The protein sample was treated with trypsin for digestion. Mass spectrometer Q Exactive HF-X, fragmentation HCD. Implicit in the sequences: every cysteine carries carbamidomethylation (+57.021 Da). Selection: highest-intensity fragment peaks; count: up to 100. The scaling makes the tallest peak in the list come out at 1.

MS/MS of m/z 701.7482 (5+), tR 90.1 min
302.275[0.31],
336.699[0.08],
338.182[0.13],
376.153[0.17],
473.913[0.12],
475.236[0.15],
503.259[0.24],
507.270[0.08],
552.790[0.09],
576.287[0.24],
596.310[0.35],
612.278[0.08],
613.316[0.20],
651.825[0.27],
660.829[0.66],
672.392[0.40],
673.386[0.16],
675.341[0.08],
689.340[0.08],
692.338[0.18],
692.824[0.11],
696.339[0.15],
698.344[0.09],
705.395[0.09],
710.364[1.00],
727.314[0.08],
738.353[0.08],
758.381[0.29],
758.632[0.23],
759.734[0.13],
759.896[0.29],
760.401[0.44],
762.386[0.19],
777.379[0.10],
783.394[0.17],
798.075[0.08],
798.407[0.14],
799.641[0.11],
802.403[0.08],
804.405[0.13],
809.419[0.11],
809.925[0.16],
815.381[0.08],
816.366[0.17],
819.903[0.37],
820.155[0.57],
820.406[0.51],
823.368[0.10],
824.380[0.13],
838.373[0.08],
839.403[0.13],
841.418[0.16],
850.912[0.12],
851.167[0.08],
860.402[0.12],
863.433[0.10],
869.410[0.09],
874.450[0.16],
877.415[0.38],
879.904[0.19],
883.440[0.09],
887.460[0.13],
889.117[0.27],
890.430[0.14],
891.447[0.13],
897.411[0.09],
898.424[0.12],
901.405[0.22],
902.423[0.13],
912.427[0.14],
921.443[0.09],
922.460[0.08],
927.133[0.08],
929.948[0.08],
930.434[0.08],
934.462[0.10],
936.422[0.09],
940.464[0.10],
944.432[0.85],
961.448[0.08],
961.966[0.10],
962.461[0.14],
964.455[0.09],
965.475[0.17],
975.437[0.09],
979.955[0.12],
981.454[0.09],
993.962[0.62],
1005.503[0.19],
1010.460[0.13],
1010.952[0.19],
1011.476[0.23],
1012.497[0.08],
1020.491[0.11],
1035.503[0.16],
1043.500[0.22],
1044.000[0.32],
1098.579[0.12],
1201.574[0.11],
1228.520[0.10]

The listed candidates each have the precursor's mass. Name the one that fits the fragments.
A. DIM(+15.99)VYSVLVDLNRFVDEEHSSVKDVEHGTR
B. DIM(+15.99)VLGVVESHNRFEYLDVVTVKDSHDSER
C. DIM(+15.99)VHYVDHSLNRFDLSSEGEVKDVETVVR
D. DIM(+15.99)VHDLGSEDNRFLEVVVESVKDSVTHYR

Answer: D (DIM(+15.99)VHDLGSEDNRFLEVVVESVKDSVTHYR). b and y ions matched in the spectrum: 5 for A, 2 for B, 3 for C and 27 for D.

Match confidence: near certain, 99%
Interpreted peaks: 338.182 y2, 376.153 b3, 473.913 y12^3, 475.236 y3, 503.259 y8^2, 552.790 y9^2, 576.287 y4, 596.310 y10^2, 612.278 b5, 651.825 y11-H2O^2, 660.829 y11^2, 698.344 prec-NH3^5, 710.364 y12^2, 727.314 b6, 759.734 y19^3, 759.896 y13^2, 760.401 y13^2 iso1, 762.386 y6, 798.075 y20^3, 798.407 y20^3 iso1, 809.419 y14^2, 809.925 y14^2 iso1, 823.368 b14^2, 860.402 y7-NH3, 877.415 y7, 879.904 b15^2, 889.117 y23^3, 897.411 b8, 944.432 b16^2, 993.962 b17^2, 1005.503 y8, 1043.500 b18^2, 1044.000 b18^2 iso1, 1228.520 b11